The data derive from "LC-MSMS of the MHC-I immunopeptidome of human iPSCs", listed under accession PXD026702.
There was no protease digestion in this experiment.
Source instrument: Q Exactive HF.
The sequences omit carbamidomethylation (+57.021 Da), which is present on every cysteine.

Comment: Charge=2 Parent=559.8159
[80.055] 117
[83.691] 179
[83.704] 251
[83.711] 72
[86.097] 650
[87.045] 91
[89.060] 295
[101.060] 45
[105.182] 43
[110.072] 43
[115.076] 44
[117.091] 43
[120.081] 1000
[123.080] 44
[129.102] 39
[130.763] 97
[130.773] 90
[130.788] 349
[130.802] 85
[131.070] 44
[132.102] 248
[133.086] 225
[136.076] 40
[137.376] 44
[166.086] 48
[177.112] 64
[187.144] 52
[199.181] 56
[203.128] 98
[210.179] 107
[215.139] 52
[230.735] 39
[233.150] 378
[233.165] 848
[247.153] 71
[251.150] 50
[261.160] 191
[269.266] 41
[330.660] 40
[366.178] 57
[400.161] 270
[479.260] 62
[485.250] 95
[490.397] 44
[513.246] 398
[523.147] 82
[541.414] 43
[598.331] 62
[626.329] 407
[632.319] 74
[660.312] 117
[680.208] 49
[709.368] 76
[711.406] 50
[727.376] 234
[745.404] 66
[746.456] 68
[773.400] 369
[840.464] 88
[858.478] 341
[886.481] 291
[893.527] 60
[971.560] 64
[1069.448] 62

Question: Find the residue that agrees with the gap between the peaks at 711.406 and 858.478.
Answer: Observed 147.072, residue mass 147.068, matched to phenylalanine (F).

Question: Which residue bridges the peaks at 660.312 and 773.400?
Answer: The difference is 113.088, which corresponds to leucine or isoleucine (L/I), residue mass 113.084.

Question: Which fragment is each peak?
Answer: 86.097 is immonium L/I; 110.072 is immonium H; 120.081 is immonium F; 132.102 is y_1; 215.139 is y_2-H2O; 233.150 is y_2; 233.165 is a_2; 251.150 is internal HL; 261.160 is b_2; 330.660 is b_5^2+; 366.178 is internal DHL; 400.161 is internal FDH; 479.260 is internal DHLL; 513.246 is internal LFDH; 632.319 is a_5; 660.312 is b_5; 711.406 is y_6; 745.404 is a_6; 773.400 is b_6; 840.464 is y_7-H2O; 858.478 is y_7; 886.481 is b_7; 971.560 is y_8

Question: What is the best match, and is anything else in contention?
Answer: FLFDHLLTL 99%

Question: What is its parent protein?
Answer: Eukaryotic translation initiation factor 3 subunit M (EIF3M, Q7L2H7), residues 218 to 226.

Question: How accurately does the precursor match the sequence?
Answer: Calc. m/z 559.8159, error +0.1 ppm.

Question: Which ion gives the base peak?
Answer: The signal at m/z 120.081 corresponds to immonium F, namely the immonium ion of phenylalanine.